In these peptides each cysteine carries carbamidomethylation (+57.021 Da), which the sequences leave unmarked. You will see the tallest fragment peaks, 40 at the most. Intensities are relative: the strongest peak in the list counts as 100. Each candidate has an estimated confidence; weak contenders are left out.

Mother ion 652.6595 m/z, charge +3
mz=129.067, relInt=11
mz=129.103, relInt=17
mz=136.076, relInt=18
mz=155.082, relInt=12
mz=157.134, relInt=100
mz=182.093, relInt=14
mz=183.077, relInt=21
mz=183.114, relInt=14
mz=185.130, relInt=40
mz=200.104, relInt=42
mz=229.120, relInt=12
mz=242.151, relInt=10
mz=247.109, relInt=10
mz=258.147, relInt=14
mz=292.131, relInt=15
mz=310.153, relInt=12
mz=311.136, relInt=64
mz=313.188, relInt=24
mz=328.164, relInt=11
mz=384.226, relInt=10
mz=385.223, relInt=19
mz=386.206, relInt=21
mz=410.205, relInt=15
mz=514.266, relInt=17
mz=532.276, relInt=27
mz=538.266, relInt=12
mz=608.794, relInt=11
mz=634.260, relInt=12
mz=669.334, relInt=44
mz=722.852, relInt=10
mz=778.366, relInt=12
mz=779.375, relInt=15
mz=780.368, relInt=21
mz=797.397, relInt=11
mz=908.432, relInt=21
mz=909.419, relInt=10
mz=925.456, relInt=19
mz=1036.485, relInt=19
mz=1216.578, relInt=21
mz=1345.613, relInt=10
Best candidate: ALQAQVQ[Deamidated]YQQQHEQQK
Probability correct: 98%
Modifications: deamidation on Q7 | Error: +3.6 ppm | From protein: Spindle assembly abnormal protein 6 homolog (SASS6, Q6UVJ0) | Residues the ladder does not order: A1-L2, Y8-Q9, E13-K16
Ions assigned:
532.276 → y4
669.334 → y5
797.397 → y6
925.456 → y7
1216.578 → y9
608.794 → y9^2
1345.613 → y10
722.852 → y11^2
185.130 → b2
313.188 → b3
384.226 → b4
129.103 → y1-H2O
258.147 → y2-NH3
385.223 → y3-H2O
386.206 → y3-NH3
514.266 → y4-H2O
779.375 → y6-H2O
780.368 → y6-NH3
908.432 → y7-NH3
1036.485 → y8-NH3
778.366 → y12-NH3^2
157.134 → a2
200.104 → internal QA
229.120 → internal VQ[Deamidated]
242.151 → internal LQ
292.131 → internal YQ
328.164 → internal QAQ
136.076 → immonium Y

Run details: Sample source (organism): Homo sapiens. The proteins had been digested by trypsin. Fragmentation type: HCD.